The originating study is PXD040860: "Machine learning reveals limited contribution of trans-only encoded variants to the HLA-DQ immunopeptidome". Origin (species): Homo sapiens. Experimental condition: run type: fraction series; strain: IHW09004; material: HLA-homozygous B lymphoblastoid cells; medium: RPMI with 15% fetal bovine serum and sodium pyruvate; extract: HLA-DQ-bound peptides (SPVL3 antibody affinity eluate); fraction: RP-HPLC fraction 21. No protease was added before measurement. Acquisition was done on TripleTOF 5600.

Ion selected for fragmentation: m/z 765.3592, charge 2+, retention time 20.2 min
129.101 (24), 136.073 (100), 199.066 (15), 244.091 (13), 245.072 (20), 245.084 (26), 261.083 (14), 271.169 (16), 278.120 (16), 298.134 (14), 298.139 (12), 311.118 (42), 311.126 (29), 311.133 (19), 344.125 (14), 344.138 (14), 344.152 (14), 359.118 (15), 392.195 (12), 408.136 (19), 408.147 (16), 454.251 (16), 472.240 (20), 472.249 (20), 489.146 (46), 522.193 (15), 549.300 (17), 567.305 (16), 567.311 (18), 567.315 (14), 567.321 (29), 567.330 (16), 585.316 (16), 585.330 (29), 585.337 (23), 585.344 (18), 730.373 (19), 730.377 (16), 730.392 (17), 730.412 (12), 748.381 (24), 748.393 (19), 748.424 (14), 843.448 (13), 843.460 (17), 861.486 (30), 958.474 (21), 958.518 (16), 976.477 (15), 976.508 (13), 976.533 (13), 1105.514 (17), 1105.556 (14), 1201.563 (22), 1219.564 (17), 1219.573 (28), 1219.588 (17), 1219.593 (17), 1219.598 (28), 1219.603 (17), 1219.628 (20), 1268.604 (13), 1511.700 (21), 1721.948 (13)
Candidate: EDVKIYLDENYE
Probability: 0.99
Mods: none
Elemental formula: C68H100N14O26
Monoisotopic mass: 1528.6933 Da
Precursor error: +6.9 ppm
Share of listed intensity explained: 33%
Bonds covered: 9 of 11
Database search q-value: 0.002
From protein: Integral membrane protein 2C (ITM2C, Q9NQX7)
Location: 116-127
Species: Homo sapiens
Observed mass: 1528.704 Da
Peaks accounted for: 136.073 (imm(Y)), 245.072 (b2), 311.126 (y2), 344.152 (b3), 408.136 (y3-NH3), 472.240 (b4), 567.315 (b5-H2O), 585.330 (b5), 730.377 (b6-H2O), 748.393 (b6), 843.460 (b7-H2O), 861.486 (b7), 958.474 (b8-H2O), 976.508 (b8), 1105.556 (b9), 1201.563 (b10-H2O), 1219.588 (b10), 1268.604 (y10-NH3)